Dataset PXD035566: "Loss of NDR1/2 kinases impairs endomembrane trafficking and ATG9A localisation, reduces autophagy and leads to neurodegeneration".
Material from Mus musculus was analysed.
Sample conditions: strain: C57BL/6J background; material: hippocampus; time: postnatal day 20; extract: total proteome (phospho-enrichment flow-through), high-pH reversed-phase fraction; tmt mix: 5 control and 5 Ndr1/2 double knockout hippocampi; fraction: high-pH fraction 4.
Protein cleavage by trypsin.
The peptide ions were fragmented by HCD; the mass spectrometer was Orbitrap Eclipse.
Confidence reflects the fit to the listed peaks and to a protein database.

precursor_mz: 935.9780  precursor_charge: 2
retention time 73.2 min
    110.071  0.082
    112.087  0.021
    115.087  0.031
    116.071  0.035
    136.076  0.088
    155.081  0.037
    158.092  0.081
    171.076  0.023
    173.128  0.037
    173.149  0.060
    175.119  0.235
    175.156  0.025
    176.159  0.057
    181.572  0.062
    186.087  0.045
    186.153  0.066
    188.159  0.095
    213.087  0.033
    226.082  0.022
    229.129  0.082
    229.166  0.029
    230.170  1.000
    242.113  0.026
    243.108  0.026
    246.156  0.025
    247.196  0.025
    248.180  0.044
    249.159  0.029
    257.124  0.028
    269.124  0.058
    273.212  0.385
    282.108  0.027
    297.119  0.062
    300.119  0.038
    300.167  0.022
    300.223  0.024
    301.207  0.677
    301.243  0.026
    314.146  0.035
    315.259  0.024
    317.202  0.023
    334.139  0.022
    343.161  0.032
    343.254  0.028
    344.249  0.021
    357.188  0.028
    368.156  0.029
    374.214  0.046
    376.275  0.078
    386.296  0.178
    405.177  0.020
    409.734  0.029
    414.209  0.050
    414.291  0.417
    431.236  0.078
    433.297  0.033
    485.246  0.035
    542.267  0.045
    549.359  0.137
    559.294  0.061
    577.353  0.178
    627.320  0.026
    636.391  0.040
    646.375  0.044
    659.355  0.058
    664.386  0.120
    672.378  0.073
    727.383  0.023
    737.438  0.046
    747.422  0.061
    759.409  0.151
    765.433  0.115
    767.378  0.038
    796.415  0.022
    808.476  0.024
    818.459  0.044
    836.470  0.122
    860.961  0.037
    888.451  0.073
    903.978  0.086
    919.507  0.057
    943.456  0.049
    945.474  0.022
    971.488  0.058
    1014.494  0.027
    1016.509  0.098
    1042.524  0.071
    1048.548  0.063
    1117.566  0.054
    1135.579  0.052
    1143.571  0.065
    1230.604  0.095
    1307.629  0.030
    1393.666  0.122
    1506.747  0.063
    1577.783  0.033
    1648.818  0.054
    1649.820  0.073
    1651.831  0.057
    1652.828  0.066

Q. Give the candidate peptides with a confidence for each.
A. (+229.16)-ALYSTAM(+15.99)ESIQGGAAR
Probability: 99%
Next best: nothing close

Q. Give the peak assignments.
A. 112.087 (R-NH3 immonium) | 136.076 (Y immonium) | 158.092 (y1-NH3) | 175.119 (y1) | 186.087 (internal QG) | 229.129 (y2-NH3) | 230.170 (tag ion) | 243.108 (internal QGG) | 246.156 (y2) | 257.124 (internal GGAA) | 273.212 (a1) | 300.167 (y3-NH3) | 301.207 (b1) | 314.146 (internal QGGA) | 357.188 (y4-NH3) | 374.214 (y4) | 386.296 (a2) | 414.209 (y5-NH3) | 414.291 (b2) | 431.236 (y5) | 542.267 (y6-NH3) | 549.359 (a3) | 559.294 (y6) | 577.353 (b3) | 636.391 (a4) | 646.375 (b4-H2O) | 664.386 (b4) | 672.378 (y7) | 737.438 (a5) | 747.422 (b5-H2O) | 759.409 (y8) | 765.433 (b5) | 808.476 (a6) | 818.459 (b6-H2O) | 836.470 (b6) | 888.451 (y9) | 903.978 (parent-CH4SO^2) | 919.507 (b7-CH4SO) | 971.488 (y10-CH4SO) | 1042.524 (y11-CH4SO) | 1048.548 (b8-CH4SO) | 1135.579 (b9-CH4SO) | 1143.571 (y12-CH4SO) | 1230.604 (y13-CH4SO) | 1393.666 (y14-CH4SO) | 1506.747 (y15-CH4SO)